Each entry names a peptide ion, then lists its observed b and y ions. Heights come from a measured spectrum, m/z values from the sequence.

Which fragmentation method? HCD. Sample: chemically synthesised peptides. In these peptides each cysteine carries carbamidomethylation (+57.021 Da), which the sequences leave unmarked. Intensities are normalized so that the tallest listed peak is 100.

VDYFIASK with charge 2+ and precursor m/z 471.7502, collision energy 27
147.113 5 y1
215.103 51 b2
234.145 16 y2
305.182 31 y3
364.703 7 y6²⁺
378.166 8 b3
418.266 32 y4
525.234 2 b4
565.334 39 y5
638.318 1 b5
728.398 100 y6
843.425 85 y7

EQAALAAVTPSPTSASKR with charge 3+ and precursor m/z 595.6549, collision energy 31
175.119 19 y1
258.108 16 b2
325.185 7 y6²⁺
329.146 12 b3
373.711 34 y7²⁺
417.227 11 y8²⁺
465.754 72 y9²⁺
516.278 56 y10²⁺
565.812 7 y11²⁺
584.304 15 b6
601.330 27 y12²⁺
636.849 35 y13²⁺
649.363 7 y6
655.341 13 b7
693.391 19 y14²⁺
728.910 9 y15²⁺
746.416 41 y7
764.428 15 y16²⁺
833.448 17 y8
930.500 100 y9
1031.548 26 y10

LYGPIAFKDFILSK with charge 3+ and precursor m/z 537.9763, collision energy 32
147.113 17 y1
234.145 19 y2
277.155 10 b2
334.176 5 b3
347.229 10 y3
499.289 3 y8²⁺
534.808 7 y9²⁺
591.350 5 y10²⁺
607.381 5 y5
639.876 21 y11²⁺
668.387 100 y12²⁺
722.408 11 y6
749.919 54 y13²⁺
850.503 9 y7
997.572 13 y8
1068.609 15 y9

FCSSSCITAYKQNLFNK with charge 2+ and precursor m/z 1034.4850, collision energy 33
147.113 14 y1
261.156 71 y2
308.106 82 b2
395.138 25 b3
408.224 55 y3
482.170 10 b4
521.308 23 y4
569.202 4 b5
613.830 4 y10²⁺
635.351 33 y5
729.233 5 b6
750.387 3 y12²⁺
763.410 35 y6
793.903 11 y13²⁺
837.419 13 y14²⁺
842.317 5 b7
880.935 18 y15²⁺
891.505 60 y7
960.951 18 y16²⁺
961.432 13 b16²⁺
1014.402 5 b9
1054.568 54 y8
1125.605 60 y9
1177.465 4 b10
1226.653 100 y10
1339.737 26 y11
1499.767 20 y12
1586.800 15 y13
1660.746 4 b14
1673.832 4 y14
1760.864 5 y15

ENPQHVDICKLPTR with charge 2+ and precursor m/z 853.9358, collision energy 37
175.119 36 y1
244.093 34 b2
373.219 71 y3
486.303 23 y4
551.308 8 y9²⁺
606.263 8 b5
614.398 15 y5
619.837 27 y10²⁺
732.393 22 y12²⁺
774.429 34 y6
887.513 74 y7
1002.540 100 y8
1101.609 86 y9
1238.667 57 y10
1366.726 9 y11
1463.779 10 y12

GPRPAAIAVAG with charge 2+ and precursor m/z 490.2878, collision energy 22
147.076 20 y2
246.145 8 y3
311.183 1 b3
317.182 2 y4
332.200 4 b7²⁺
367.719 77 b8²⁺
417.253 100 b9²⁺
430.266 1 y5
452.772 36 b10²⁺
479.272 1 b5
550.310 3 b6
663.394 12 b7
669.393 1 y8
734.431 70 b8
833.499 31 b9

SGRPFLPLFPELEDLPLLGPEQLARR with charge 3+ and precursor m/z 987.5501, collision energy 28
175.119 7 y1
301.162 24 b3
322.204 7 y5²⁺
378.214 1 b7²⁺
435.251 1 y7²⁺
463.762 4 y8²⁺
520.304 2 y9²⁺
625.372 11 y11²⁺
658.367 2 b6
677.880 1 b12²⁺
681.914 100 y12²⁺
739.428 7 y13²⁺
742.401 1 b13²⁺
799.914 4 b14²⁺
856.456 2 b15²⁺
860.491 9 y15²⁺
868.504 2 b8
869.495 2 y7
904.983 2 b16²⁺
926.517 2 y8
961.525 2 b17²⁺
973.539 10 y17²⁺
1015.572 5 b9
1047.073 2 y18²⁺
1152.141 7 y20²⁺
1208.684 2 y21²⁺
1241.668 3 b11
1330.744 14 y23²⁺
1393.766 3 b25²⁺
1483.794 2 b13
1598.821 20 b14
1711.905 2 b15

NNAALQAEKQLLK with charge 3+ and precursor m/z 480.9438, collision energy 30
147.113 41 y1
187.144 2 y3²⁺
229.093 30 b2
260.197 15 y2
300.130 10 b3
315.221 1 y5²⁺
373.281 5 y3
415.261 12 y7²⁺
479.290 36 y8²⁺
501.340 8 y4
535.832 100 y9²⁺
571.351 77 y10²⁺
606.869 53 y11²⁺
629.434 13 y5
663.891 15 y12²⁺
758.477 16 y6
829.514 56 y7
957.573 21 y8
1070.657 6 y9